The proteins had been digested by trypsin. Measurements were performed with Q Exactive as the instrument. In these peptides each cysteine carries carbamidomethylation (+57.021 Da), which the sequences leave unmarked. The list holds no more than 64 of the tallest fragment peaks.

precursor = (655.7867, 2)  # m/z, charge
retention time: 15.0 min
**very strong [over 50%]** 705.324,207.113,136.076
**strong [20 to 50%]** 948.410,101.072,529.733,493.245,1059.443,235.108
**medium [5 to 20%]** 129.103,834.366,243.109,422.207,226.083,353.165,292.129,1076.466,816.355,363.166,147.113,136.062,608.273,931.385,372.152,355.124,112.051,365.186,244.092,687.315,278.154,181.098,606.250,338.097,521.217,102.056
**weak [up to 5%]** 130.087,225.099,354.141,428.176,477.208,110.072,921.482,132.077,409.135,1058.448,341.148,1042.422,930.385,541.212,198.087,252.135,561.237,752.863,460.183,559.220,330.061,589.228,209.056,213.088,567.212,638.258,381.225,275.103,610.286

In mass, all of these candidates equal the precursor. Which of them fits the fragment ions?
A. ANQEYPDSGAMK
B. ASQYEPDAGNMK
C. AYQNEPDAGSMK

Answer: C

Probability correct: 99%
Peak identities: 101.072 is Imm-Q; 102.056 is Imm-E; 129.103 is y1-H2O+; 130.087 is y1-NH3+; 136.076 is Imm-Y; 147.113 is y1+; 207.113 is a2+; 213.088 is int(PD); 226.083 is int(NE-H2O); 235.108 is b2+; 243.109 is int(QN); 244.092 is int(NE); 278.154 is y2+; 292.129 is int(YQ); 341.148 is int(NEP); 353.165 is y7++; 354.141 is int(QNE-H2O); 363.166 is b3+; 365.186 is y3+; 372.152 is int(QNE); 422.207 is y4+; 428.176 is int(PDAGS); 460.183 is b4-NH3+; 477.208 is b4+; 493.245 is y5+; 529.733 is y10-H2O++; 559.220 is int(PDAGSM); 589.228 is b5-NH3+; 606.250 is b5+; 608.273 is y6+; 687.315 is y7-H2O+; 705.324 is y7+; 816.355 is y8-H2O+; 834.366 is y8+; 931.385 is y9-NH3+; 948.410 is y9+; 1058.448 is y10-H2O+; 1059.443 is y10-NH3+; 1076.466 is y10+